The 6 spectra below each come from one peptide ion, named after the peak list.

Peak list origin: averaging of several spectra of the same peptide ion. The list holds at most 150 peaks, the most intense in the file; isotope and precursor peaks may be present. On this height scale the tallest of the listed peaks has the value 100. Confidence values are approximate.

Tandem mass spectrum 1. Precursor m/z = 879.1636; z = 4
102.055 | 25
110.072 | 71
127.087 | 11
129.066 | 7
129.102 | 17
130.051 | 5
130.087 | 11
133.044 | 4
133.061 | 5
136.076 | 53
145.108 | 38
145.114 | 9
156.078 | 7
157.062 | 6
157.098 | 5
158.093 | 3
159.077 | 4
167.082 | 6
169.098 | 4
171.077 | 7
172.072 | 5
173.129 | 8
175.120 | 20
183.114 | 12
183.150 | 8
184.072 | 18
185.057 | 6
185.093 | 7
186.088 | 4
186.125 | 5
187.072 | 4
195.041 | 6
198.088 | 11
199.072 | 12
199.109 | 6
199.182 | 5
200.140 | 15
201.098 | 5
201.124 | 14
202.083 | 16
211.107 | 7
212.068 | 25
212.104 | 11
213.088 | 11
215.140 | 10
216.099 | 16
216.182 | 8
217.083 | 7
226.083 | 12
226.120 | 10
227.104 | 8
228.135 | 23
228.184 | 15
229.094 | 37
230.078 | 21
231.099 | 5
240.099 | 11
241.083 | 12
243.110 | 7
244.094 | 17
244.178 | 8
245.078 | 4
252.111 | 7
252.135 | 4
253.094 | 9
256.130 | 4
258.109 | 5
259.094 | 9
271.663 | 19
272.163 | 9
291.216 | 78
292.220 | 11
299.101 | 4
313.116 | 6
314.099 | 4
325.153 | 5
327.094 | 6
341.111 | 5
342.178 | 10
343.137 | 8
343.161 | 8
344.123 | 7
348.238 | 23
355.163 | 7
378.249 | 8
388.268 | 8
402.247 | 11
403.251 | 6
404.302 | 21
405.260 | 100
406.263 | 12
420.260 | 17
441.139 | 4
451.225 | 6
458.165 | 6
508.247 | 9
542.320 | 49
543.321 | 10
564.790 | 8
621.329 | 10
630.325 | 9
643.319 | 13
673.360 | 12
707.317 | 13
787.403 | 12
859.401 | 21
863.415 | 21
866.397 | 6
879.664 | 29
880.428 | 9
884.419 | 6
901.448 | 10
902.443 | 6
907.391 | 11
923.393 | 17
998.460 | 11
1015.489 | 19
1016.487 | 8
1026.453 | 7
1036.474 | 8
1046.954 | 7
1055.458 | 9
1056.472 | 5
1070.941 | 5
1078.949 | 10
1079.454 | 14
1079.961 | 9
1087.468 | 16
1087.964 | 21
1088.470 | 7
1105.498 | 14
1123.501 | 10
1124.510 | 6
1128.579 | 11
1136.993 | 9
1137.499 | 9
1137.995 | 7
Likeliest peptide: [iTRAQ4plex]-VSM[Oxidation]NDSELSLNNHDNNNDVIINNNMHGGK[iTRAQ4plex] - secure, 99%
Marked peaks:
y1+ 291.22
y2+ 348.24
y3+ 405.26
y4+ 542.32
y4++ 271.66
y5+ 673.36
y6+ 787.40
y7+ 901.45
y7++ 451.23
y8+ 1015.49
y8++ 508.25
y9+ 1128.58
y9++ 564.79
y10++ 621.33
b1+ 244.18
b5+ 707.32
b7+ 923.39
b8+ 1036.47
b9+ 1123.50
b18++ 1087.47
b19++ 1136.99
y7-NH3+ 884.42
y8-NH3+ 998.46
b5-CH4SO+ 643.32
b7-CH4SO+ 859.40
b9-H2O+ 1105.50
b15-NH3++ 907.39
b18-NH3++ 1078.95
a1+ 216.18
HGG internal 252.11
LNN internal 342.18
NNN internal 343.14
DNN internal 344.12
DNNN internal 458.17
imm. E 102.06
imm. H 110.07
intact tag 145.11
y4++ isotope 272.16
y1+ isotope 292.22
y3+ isotope 406.26
y4+ isotope 543.32
y7+ isotope 902.44
y8+ isotope 1016.49
b18-NH3++ isotope 1079.45
b18-NH3++ 2nd isotope 1079.96
b18++ isotope 1087.96
b18++ 2nd isotope 1088.47
b9+ isotope 1124.51
b19++ isotope 1137.50
b19++ 2nd isotope 1138.00

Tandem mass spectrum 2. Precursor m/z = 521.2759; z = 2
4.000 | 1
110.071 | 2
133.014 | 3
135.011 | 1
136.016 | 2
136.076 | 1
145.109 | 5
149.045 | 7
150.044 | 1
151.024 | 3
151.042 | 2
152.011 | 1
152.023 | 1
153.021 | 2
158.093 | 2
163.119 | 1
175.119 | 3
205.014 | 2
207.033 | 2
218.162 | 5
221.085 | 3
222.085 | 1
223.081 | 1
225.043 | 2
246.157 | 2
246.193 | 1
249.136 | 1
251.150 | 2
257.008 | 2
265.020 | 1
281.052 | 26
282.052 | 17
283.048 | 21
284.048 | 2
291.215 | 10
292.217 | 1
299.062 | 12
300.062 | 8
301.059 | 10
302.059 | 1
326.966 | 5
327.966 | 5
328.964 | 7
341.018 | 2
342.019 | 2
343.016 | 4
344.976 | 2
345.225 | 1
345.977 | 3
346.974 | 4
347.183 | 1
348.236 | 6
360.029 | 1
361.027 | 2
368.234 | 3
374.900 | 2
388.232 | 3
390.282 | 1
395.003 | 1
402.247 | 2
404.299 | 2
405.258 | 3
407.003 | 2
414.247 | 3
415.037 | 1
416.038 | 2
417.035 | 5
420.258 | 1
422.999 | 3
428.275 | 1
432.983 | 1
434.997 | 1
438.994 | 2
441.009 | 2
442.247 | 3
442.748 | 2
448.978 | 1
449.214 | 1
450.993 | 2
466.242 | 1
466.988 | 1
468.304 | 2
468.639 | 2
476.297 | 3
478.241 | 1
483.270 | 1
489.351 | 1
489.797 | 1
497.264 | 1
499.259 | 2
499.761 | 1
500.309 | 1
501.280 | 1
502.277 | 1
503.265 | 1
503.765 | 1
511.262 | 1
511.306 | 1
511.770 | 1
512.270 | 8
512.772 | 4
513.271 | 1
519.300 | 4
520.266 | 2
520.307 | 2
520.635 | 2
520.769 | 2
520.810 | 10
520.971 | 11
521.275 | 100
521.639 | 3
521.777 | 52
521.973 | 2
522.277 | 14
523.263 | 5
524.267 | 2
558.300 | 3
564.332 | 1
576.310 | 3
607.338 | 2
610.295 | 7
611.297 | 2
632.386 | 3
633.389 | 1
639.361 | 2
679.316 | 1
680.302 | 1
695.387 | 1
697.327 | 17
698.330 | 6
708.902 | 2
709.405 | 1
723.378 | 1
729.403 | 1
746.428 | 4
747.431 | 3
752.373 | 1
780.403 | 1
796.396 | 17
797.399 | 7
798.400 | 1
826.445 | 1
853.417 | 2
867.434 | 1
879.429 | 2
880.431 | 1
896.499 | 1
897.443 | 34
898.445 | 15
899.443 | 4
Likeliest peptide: [iTRAQ4plex]-TVSSGFGSR - secure, 99%
Marked peaks:
y1+ 175.12
y4+ 466.24
y5+ 523.26
y6+ 610.30
y7+ 697.33
y8+ 796.40
b1+ 246.16
b2+ 345.23
b5+ 576.31
b6+ 723.38
b7+ 780.40
b8+ 867.43
y1-NH3+ 158.09
y4-NH3+ 449.21
y7-H2O+ 679.32
y7-NH3+ 680.30
b3-H2O+ 414.25
b4-H2O+ 501.28
b5-H2O+ 558.30
a1+ 218.16
a6+ 695.39
parent-H2O++ 512.27
parent++ 521.28
intact tag 145.11
parent-H2O++ isotope 512.77
parent-H2O++ 2nd isotope 513.27
parent++ isotope 521.78
parent++ 2nd isotope 522.28
y5+ isotope 524.27
y6+ isotope 611.30
y7+ isotope 698.33
y8+ isotope 797.40
y8+ 2nd isotope 798.40

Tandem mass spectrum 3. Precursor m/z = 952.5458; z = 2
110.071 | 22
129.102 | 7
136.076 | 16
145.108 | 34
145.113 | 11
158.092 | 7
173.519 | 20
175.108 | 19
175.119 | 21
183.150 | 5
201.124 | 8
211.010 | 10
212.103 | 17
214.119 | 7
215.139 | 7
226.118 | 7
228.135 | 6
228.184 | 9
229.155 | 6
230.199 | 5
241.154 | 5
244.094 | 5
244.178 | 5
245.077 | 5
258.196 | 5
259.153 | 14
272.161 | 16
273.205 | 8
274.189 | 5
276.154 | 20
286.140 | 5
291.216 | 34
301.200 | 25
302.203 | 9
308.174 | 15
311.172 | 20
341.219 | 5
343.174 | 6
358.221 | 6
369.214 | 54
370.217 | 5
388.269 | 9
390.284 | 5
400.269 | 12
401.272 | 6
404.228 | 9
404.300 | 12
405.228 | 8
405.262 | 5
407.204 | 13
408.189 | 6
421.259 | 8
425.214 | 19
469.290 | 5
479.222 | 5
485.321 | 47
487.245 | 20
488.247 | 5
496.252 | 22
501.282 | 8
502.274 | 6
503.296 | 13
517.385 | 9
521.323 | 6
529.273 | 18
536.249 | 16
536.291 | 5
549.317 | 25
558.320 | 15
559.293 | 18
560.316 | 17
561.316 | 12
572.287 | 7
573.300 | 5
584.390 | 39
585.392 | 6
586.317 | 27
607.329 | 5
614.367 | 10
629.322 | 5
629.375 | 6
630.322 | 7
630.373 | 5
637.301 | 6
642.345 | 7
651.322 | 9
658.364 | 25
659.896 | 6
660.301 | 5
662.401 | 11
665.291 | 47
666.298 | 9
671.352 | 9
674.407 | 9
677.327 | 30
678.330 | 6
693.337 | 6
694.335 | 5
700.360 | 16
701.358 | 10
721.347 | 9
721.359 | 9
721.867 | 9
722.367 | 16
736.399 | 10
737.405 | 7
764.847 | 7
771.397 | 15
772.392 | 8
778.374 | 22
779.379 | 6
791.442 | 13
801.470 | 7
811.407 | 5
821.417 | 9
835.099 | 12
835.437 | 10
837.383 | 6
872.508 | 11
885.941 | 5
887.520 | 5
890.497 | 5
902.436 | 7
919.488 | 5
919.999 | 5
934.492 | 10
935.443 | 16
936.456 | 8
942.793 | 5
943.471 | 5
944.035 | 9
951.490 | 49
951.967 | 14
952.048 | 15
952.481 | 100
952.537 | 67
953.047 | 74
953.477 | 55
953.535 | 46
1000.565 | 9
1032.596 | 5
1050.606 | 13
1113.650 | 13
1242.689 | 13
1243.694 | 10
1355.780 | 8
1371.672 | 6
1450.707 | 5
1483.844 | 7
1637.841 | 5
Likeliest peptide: [iTRAQ4plex]-YLQLELQAK[iTRAQ4plex]PQER - secure, 99%
Marked peaks:
y1+ 175.12
y4+ 529.27
y5+ 801.47
y6+ 872.51
y7+ 1000.57
y8+ 1113.65
y9+ 1242.69
y10+ 1355.78
y11+ 1483.84
b1+ 308.17
b2+ 421.26
b3+ 549.32
b4+ 662.40
b5+ 791.44
y1-NH3+ 158.09
a3+ 521.32
parent-NH3++ 944.04
parent++ 952.54
imm. Y 136.08
intact tag 145.11
parent++ isotope 953.05
parent++ 2nd isotope 953.54
y9+ isotope 1243.69

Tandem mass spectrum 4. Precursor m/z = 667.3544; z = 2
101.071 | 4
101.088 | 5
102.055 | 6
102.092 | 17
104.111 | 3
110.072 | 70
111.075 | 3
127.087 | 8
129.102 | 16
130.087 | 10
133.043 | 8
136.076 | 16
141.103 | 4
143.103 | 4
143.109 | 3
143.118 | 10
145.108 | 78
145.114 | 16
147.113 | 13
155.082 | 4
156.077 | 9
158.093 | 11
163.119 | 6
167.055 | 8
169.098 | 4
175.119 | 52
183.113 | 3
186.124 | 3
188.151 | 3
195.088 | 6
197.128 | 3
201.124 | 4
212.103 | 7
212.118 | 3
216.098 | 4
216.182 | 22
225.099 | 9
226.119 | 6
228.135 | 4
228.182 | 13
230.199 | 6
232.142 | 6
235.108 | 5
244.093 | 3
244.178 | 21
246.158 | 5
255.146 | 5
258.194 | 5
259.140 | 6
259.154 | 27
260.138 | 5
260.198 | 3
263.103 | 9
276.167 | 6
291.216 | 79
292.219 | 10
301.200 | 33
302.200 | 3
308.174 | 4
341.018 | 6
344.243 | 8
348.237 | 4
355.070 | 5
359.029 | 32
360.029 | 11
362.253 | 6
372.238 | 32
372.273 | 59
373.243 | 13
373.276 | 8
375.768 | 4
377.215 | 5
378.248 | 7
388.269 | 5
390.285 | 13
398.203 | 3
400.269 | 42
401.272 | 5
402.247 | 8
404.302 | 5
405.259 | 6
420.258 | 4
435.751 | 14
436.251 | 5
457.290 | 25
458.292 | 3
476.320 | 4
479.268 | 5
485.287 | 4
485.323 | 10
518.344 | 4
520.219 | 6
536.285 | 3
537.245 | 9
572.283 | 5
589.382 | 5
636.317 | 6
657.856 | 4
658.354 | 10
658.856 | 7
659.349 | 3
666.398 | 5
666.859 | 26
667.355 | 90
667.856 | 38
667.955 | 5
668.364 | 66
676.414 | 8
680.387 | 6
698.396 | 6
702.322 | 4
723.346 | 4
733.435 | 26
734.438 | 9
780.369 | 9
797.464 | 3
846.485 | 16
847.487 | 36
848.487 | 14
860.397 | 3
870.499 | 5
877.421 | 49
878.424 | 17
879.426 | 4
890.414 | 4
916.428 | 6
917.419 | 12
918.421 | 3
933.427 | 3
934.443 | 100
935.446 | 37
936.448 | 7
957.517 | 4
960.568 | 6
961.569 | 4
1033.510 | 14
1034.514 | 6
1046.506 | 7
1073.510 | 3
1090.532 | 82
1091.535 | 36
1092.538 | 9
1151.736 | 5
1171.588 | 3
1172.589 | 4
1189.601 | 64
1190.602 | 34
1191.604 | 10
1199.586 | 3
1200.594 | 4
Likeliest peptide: [iTRAQ4plex]-VGVGPGSVC[Carbamidomethyl]TTR - secure, 99%
Marked peaks:
y1+ 175.12
y2+ 276.17
y3+ 377.22
y4+ 537.25
y5+ 636.32
y6+ 723.35
y7+ 780.37
y8+ 877.42
y9+ 934.44
y10+ 1033.51
y11+ 1090.53
b1+ 244.18
b2+ 301.20
b3+ 400.27
b4+ 457.29
b7+ 698.40
b8+ 797.46
y1-NH3+ 158.09
y2-NH3+ 259.14
y4-NH3+ 520.22
y8-NH3+ 860.40
y9-H2O+ 916.43
y9-NH3+ 917.42
y11-NH3+ 1073.51
b7-H2O+ 680.39
a1+ 216.18
a3+ 372.27
parent-H2O++ 658.35
parent++ 667.36
GP-CO internal 127.09
GP internal 155.08
GPG internal 212.10
imm. C(cam) 133.04
intact tag 145.11
b2+ isotope 302.20
a3+ isotope 373.28
b3+ isotope 401.27
b4+ isotope 458.29
parent-H2O++ isotope 658.86
parent-H2O++ 2nd isotope 659.35
parent++ isotope 667.86
y8+ isotope 878.42
y8+ 2nd isotope 879.43
y9-NH3+ isotope 918.42
y9+ isotope 935.45
y9+ 2nd isotope 936.45
y10+ isotope 1034.51
y11+ isotope 1091.54
y11+ 2nd isotope 1092.54

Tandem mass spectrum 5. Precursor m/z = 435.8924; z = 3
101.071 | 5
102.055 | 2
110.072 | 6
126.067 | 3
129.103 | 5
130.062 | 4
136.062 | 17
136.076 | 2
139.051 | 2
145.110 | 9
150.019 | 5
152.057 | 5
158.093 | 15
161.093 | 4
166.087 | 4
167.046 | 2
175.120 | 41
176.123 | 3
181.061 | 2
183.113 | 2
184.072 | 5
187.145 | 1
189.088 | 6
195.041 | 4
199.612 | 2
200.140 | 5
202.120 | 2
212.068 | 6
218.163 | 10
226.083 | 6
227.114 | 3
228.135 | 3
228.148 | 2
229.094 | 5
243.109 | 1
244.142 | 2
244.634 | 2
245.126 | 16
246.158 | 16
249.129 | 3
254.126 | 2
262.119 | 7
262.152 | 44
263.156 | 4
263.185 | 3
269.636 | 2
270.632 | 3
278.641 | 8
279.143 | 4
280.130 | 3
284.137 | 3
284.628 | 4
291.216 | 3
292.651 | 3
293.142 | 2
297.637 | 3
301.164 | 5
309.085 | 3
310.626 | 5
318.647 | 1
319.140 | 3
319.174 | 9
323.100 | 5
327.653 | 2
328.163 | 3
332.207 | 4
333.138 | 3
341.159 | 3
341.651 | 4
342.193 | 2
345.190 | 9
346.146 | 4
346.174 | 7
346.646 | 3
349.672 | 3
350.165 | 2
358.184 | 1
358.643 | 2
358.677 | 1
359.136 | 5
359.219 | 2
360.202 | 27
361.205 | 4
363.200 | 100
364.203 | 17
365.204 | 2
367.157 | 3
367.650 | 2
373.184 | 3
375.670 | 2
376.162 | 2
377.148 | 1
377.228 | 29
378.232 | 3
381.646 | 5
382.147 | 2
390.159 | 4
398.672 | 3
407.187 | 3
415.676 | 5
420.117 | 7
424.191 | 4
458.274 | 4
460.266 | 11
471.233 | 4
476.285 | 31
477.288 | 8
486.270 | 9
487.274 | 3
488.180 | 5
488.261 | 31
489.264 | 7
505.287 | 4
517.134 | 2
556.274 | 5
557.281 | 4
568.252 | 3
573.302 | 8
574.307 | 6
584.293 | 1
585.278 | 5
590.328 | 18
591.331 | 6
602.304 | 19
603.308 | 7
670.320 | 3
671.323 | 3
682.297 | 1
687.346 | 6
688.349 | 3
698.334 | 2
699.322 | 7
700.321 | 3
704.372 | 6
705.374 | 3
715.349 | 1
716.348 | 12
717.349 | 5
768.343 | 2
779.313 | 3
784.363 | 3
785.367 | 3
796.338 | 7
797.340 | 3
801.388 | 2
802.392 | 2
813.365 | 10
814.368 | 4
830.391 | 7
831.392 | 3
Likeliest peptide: [iTRAQ4plex]-TNQNNNITSR - secure, 99%
Marked peaks:
y1+ 175.12
y2+ 262.15
y3+ 363.20
y4+ 476.29
y5+ 590.33
y6+ 704.37
b1+ 246.16
b2+ 360.20
b3+ 488.26
b4+ 602.30
b5+ 716.35
b6+ 830.39
y1-NH3+ 158.09
y2-H2O+ 244.14
y2-NH3+ 245.13
y3-H2O+ 345.19
y3-NH3+ 346.17
y4-H2O+ 458.27
y5-NH3+ 573.30
y6-NH3+ 687.35
y7-NH3+ 801.39
b2-H2O+ 342.19
b3-NH3+ 471.23
b4-H2O+ 584.29
b4-NH3+ 585.28
b5-H2O+ 698.33
b5-NH3+ 699.32
b6-NH3+ 813.37
a1+ 218.16
a2+ 332.21
a3+ 460.27
a4+ 574.31
a5+ 688.35
a6+ 802.39
TS-CO internal 161.09
TS internal 189.09
NI-CO internal 200.14
NI internal 228.14
NN internal 229.09
NQ internal 243.11
imm. Q 101.07
intact tag 145.11
y1+ isotope 176.12
y2+ isotope 263.16
b2+ isotope 361.21
y3+ isotope 364.20
y3+ 2nd isotope 365.20
y4+ isotope 477.29
b3+ isotope 489.26
y5+ isotope 591.33
b4+ isotope 603.31
b5-NH3+ isotope 700.32
y6+ isotope 705.37
b5+ isotope 717.35
b6-NH3+ isotope 814.37
b6+ isotope 831.39

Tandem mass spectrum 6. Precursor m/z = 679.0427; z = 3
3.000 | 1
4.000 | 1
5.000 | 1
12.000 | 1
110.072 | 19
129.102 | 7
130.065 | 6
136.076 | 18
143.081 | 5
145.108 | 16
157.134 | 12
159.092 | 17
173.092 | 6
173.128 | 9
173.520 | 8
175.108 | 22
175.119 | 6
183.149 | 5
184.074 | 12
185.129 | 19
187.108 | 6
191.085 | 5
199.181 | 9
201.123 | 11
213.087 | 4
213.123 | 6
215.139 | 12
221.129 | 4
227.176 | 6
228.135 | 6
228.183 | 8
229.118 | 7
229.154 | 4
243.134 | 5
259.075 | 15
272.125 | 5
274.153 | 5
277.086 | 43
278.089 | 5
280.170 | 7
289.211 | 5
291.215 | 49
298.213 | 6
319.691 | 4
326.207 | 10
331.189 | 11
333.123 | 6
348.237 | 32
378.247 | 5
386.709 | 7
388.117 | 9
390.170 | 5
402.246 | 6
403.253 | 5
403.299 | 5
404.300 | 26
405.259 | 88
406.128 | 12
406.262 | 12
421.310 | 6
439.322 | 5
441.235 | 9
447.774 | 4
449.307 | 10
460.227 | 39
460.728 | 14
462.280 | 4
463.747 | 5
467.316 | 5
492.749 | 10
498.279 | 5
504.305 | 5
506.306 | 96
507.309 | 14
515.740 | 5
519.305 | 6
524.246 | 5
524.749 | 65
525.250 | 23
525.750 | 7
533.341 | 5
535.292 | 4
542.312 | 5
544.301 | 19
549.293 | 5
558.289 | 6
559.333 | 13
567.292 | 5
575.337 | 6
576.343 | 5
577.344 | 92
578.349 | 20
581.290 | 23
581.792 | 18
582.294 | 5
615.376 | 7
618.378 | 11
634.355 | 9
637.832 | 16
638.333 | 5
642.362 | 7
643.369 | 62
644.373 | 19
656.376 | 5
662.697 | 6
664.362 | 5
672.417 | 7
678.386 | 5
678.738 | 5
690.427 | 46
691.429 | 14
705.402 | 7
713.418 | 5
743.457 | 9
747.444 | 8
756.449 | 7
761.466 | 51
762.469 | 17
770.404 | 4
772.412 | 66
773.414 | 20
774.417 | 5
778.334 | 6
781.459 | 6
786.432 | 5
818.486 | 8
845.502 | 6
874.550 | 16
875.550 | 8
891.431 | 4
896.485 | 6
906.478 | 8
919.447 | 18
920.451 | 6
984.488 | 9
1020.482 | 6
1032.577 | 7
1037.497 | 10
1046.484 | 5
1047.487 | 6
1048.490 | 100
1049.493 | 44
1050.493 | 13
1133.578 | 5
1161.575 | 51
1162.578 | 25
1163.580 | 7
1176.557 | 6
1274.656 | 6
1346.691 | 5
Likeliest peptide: [iTRAQ4plex]-WVGGVEM[Oxidation]ELIAIATGGK[iTRAQ4plex] - secure, 99%
Marked peaks:
y1+ 291.22
y2+ 348.24
y3+ 405.26
y4+ 506.31
y5+ 577.34
y6+ 690.43
y7+ 761.47
y8+ 874.55
b1+ 331.19
b4+ 544.30
b5+ 643.37
b6+ 772.41
b7+ 919.45
b8+ 1048.49
b9+ 1161.58
b10+ 1274.66
y5-H2O+ 559.33
y5-H2O++ 280.17
y6-H2O+ 672.42
y7-H2O+ 743.46
b8-CH4SO+ 984.49
a5+ 615.38
a8+ 1020.48
a9+ 1133.58
IA-CO internal 157.13
AT internal 173.09
IA internal 185.13
LI-CO internal 199.18
VE-CO internal 201.12
EL-CO internal 215.14
LI internal 227.18
VE internal 229.12
EL internal 243.13
EM[Oxidation]-H2O internal 259.08
EM[Oxidation] internal 277.09
LIA internal 298.21
EM[Oxidation]E-H2O internal 388.12
M[Oxidation]EL internal 390.17
EM[Oxidation]E internal 406.13
imm. W 159.09
intact tag 145.11
EM[Oxidation] internal isotope 278.09
y3+ isotope 406.26
y4+ isotope 507.31
y5+ isotope 578.35
b5+ isotope 644.37
y6+ isotope 691.43
y7+ isotope 762.47
b6+ isotope 773.41
b6+ 2nd isotope 774.42
y8+ isotope 875.55
b7+ isotope 920.45
b8+ isotope 1049.49
b8+ 2nd isotope 1050.49
b9+ isotope 1162.58
b9+ 2nd isotope 1163.58

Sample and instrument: The sample was prepared from Plasmodium falciparum. Fragmentation by HCD.